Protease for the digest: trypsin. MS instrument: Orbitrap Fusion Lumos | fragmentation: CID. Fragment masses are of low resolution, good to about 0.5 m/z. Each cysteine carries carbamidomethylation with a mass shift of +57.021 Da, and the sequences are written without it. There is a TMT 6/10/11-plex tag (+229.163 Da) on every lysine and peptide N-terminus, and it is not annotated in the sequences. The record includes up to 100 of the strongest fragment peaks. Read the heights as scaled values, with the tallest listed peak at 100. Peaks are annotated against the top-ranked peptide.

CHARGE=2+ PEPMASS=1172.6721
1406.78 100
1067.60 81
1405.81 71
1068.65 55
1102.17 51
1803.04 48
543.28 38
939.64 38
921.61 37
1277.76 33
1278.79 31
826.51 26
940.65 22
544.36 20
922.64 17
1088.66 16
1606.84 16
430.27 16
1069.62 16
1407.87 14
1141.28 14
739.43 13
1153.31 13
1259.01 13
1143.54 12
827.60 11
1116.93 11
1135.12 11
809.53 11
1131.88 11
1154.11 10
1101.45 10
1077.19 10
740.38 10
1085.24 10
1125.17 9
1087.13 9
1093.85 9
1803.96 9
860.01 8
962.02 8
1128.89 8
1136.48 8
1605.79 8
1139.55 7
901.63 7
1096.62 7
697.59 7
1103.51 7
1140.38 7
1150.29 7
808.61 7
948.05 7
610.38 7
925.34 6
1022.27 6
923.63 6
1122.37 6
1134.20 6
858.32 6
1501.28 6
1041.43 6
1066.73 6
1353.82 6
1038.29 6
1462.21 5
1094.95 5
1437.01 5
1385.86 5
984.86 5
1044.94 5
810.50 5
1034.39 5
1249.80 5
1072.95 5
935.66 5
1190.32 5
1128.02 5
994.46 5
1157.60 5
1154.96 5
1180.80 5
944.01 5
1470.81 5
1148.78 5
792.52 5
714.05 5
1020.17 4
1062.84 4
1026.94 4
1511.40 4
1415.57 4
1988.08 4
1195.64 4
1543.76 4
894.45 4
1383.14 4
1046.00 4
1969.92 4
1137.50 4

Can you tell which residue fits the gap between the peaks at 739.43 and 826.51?
The distance between the peaks is 87.08, which fits the residue mass of serine (S), 87.03.

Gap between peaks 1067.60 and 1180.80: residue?
The difference is 113.20, which corresponds to leucine or isoleucine (L/I), residue mass 113.08.

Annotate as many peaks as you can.
610.38  y(3) +SFK
810.50  y(5) +LS
1067.60  y(7) +PC
1180.80  y(8) +I
1405.81  y(10) +PQ
901.63  y(14)(2+)
430.27  b(2) +EA
543.28  b(3) +L
739.43  b(5) +PV
826.51  b(6) +S
939.64  b(7) +L
1277.76  b(10) +PQI
792.52  y(5)-18
808.61  b(6)-18
921.61  b(7)-18
1249.80  a(10)
827.60  b(6) 13C
922.64  b(7)-18 13C
940.65  b(7) 13C
1068.65  y(7) 13C
1278.79  b(10) 13C

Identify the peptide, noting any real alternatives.
EALPVSLPQIPCLSSFK (confidence 0.99)